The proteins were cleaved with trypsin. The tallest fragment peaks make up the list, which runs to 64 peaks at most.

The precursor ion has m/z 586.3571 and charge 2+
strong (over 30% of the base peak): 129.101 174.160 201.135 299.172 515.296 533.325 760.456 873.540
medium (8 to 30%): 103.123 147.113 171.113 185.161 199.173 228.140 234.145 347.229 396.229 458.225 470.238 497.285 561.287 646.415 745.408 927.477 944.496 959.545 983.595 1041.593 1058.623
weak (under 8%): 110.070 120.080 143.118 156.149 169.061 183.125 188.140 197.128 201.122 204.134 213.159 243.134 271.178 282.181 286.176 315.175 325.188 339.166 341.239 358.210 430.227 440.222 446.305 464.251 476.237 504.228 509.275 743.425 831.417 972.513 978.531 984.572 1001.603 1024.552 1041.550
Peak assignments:
  147.113 y1 +K
  234.145 y2 +S
  347.229 y3 +I
  533.325 y5 +SV
  646.415 y6 +I
  760.456 y7 +N
  873.540 y8 +L
  1001.603 y9 +Q
  1058.623 y10 +G
  171.113 b2 +LG
  299.172 b3 +Q
  129.101 y1-H2O
  743.425 y7-NH3
  983.595 y9-H2O
  984.572 y9-NH3
  1041.593 y10-NH3
  509.275 b5-NH3
  143.118 a2
  271.178 a3
Top candidate: LGQLNISVISK
Est. probability: 0.99
Formula: C52H94N14O16; Calculated monoisotopic mass: 1170.6972 Da; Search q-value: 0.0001; Order not fixed by the main ion series: S7-V8